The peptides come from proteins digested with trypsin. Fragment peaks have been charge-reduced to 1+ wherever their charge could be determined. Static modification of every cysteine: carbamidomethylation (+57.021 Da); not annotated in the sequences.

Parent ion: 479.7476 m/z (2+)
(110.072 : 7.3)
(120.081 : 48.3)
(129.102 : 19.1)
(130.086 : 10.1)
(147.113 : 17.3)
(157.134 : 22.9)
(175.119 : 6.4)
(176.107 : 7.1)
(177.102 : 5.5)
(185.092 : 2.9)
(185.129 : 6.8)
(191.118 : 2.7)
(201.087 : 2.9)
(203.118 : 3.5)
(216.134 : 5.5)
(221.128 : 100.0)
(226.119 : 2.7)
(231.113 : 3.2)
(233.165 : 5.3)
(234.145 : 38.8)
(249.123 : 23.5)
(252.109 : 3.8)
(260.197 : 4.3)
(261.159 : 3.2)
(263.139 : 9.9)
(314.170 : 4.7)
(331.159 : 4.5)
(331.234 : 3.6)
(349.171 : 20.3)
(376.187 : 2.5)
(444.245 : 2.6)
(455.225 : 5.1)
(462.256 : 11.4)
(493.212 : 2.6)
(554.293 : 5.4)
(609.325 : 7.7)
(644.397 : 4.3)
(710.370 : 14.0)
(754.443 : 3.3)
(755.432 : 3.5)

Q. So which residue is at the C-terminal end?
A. Lysine [K].

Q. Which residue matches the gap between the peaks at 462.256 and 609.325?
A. A difference of 147.069 is observed; it matches phenylalanine (F), residue mass 147.068.

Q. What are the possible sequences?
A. TFTFLN[Deamidated]SK
Chance of being right: 0.99
Alternatives: none close

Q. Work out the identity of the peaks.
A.
- 147.113: y1
- 234.145: y2
- 349.171: y3
- 462.256: y4
- 609.325: y5
- 710.370: y6
- 249.123: b2
- 129.102: y1-18
- 130.086: y1-17
- 216.134: y2-18
- 331.159: y3-18
- 444.245: y4-18
- 231.113: b2-18
- 221.128: a2
- 233.165: int. FL-28
- 261.159: int. FL
- 376.187: int. FLN[Deamidated]
- 120.081: Imm-F

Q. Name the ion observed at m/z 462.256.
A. m/z: 462.256 | Ion: y4 | Description: the last 4 residues (LNSK), charge 1+

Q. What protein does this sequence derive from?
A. Large ribosomal subunit protein eL24 (RpL24, Q962T5, Spodoptera frugiperda), residues 28 to 35.